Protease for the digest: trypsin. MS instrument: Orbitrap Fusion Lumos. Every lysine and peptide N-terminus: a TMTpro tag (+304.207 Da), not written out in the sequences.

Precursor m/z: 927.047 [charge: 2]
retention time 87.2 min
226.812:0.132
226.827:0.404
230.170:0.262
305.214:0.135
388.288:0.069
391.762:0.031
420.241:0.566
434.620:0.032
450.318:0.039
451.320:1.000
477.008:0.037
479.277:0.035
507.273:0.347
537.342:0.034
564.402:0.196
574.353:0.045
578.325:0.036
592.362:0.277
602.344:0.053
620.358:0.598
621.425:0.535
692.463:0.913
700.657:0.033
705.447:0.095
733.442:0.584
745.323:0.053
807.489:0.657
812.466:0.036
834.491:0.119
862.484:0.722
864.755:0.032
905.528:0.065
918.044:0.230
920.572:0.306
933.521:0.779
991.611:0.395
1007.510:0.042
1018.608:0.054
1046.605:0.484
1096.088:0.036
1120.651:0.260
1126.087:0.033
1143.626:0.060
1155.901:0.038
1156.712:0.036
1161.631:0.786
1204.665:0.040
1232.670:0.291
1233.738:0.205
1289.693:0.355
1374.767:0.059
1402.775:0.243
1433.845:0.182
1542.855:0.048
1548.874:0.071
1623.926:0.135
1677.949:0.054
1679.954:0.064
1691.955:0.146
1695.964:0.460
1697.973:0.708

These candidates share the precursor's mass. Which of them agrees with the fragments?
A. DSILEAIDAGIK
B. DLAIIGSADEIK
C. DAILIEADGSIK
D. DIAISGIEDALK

DSILEAIDAGIK, listed as A.

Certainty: high, 99%
Identified fragments: 305.21 cleaved tag | 420.24 b1 | 451.32 y1 | 479.28 a2 | 507.27 b2 | 564.40 y2 | 592.36 a3 | 602.34 b3-H2O | 620.36 b3 | 621.43 y3 | 692.46 y4 | 705.45 a4 | 733.44 b4 | 807.49 y5 | 834.49 a5 | 862.48 b5 | 905.53 a6 | 918.04 parent-H2O^2 | 920.57 y6 | 933.52 b6 | 991.61 y7 | 1018.61 a7 | 1046.61 b7 | 1120.65 y8 | 1143.63 b8-H2O | 1161.63 b8 | 1232.67 b9 | 1233.74 y9 | 1289.69 b10 | 1402.78 b11 | 1433.85 y11